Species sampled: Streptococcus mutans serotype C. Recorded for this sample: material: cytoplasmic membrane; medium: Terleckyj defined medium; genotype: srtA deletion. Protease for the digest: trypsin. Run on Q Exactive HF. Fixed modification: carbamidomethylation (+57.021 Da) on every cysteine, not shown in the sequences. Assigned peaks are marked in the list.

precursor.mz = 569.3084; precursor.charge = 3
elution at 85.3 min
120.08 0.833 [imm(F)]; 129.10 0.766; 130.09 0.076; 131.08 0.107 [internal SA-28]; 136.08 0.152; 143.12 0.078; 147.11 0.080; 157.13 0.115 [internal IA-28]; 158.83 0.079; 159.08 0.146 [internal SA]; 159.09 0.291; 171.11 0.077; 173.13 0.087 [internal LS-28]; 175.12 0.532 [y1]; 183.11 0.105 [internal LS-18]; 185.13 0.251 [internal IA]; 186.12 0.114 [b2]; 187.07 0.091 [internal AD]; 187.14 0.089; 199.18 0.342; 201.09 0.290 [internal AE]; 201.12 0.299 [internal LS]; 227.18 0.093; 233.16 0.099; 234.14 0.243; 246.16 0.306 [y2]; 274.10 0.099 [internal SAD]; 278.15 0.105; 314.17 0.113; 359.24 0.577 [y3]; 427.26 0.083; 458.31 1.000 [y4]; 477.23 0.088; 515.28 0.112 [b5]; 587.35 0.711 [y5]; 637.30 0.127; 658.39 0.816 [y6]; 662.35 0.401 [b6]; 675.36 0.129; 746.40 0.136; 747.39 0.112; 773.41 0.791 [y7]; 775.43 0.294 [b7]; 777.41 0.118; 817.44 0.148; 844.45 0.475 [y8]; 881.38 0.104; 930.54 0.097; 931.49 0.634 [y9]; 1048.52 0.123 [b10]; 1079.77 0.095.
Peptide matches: {"GKITDFLSADAEVIAR": "99%"}
PTMs: none; Elemental formula: C75H124N20O25; Theoretical neutral mass: 1704.9046 Da; Species: Streptococcus mutans; Order not fixed by the main ion series: G1-K2, I3-D5